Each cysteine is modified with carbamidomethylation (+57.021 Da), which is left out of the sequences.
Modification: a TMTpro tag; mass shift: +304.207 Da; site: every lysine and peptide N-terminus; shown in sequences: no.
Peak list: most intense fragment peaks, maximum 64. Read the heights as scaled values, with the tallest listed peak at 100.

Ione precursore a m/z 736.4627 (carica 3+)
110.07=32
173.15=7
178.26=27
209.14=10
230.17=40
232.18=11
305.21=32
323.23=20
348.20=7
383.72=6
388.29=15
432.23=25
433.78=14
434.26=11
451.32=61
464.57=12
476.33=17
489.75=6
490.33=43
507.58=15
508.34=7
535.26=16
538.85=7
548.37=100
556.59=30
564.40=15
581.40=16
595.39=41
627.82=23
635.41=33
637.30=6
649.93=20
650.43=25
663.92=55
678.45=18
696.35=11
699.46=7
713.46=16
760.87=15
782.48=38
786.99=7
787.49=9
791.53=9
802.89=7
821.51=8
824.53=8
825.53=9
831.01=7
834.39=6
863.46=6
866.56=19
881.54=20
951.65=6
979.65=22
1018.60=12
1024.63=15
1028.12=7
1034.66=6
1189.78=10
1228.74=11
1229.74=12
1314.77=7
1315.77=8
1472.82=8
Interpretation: EKIPLHVFSPK
Probability correct: 99%
Modifications: only the fixed ones; Chemical formula: C86[13C]21H174N18[15N]6O24; Error: +0.1 ppm; Share of listed intensity explained: 54%; Precursor neutral mass: 2206.366 Da; Stretches of unproven order: none
Ions assigned:
451.32 y1+
548.37 y2+
635.41 y3+
782.48 y4+
881.54 y5+
1018.60 y6+
1228.74 y8+
434.26 b1+
866.56 b2+
433.78 b2++
979.65 b3+
490.33 b3++
538.85 b4++
1189.78 b5+
595.39 b5++
663.92 b6++
713.46 b7++
786.99 b8++
821.51 b9-H2O++
951.65 a3+
348.20 internal PLH
110.07 imm. H
305.21 intact tag
787.49 b8++ isotope
1229.74 y8+ isotope

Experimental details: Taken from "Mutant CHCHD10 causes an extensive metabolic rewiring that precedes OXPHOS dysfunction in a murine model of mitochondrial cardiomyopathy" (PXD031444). The sample comes from Mus musculus. Sample details: material: heart. The sample was digested using trypsin. Run on Orbitrap Fusion Lumos, fragmented with HCD.